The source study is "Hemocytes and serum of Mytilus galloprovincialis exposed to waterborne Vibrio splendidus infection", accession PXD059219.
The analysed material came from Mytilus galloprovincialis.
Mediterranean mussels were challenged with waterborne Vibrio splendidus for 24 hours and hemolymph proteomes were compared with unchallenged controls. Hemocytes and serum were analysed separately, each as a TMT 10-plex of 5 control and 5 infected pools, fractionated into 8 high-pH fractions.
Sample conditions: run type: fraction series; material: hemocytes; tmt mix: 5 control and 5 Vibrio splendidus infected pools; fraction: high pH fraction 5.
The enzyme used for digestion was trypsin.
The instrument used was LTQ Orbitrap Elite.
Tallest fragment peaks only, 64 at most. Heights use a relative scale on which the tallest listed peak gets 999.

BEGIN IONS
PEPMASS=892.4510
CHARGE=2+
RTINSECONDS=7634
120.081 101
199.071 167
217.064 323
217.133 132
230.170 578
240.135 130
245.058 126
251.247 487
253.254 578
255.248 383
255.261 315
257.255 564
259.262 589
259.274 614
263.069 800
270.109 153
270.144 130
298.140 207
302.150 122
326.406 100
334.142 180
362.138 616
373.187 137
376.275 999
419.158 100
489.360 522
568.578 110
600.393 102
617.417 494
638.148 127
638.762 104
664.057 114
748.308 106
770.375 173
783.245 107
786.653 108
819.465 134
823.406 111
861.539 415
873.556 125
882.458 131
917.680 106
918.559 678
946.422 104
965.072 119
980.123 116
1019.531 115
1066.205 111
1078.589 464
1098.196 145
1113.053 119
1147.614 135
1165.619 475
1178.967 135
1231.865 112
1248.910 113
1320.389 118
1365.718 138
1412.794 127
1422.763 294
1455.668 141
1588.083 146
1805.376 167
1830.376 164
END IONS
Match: M[Oxidation]DVGSLSC[Carbamidomethyl]GPFQIK[TMT6plex], probability 0.99
PTMs: oxidation on M1, carbamidomethylation on C8 and a TMT 6/10/11-plex tag on K14
Elemental formula: C74[13C]4H127N18[15N]O24S2
Calculated mass: 1782.8847 Da
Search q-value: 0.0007
Matched peaks: imm. F = 120.081, b2-CH4SO+ = 199.071, intact tag = 230.170, b2-H2O+ = 245.058, b2+ = 263.069, b3-CH4SO+ = 298.140, GPF internal = 302.150, a3+ = 334.142, b3+ = 362.138, PFQ internal = 373.187, y1+ = 376.275, b4+ = 419.158, y2+ = 489.360, y3-NH3+ = 600.393, y3+ = 617.417, y5+ = 861.539, y6+ = 918.559, y7+ = 1078.589, y8-H2O+ = 1147.614, y8+ = 1165.619, y11+ = 1422.763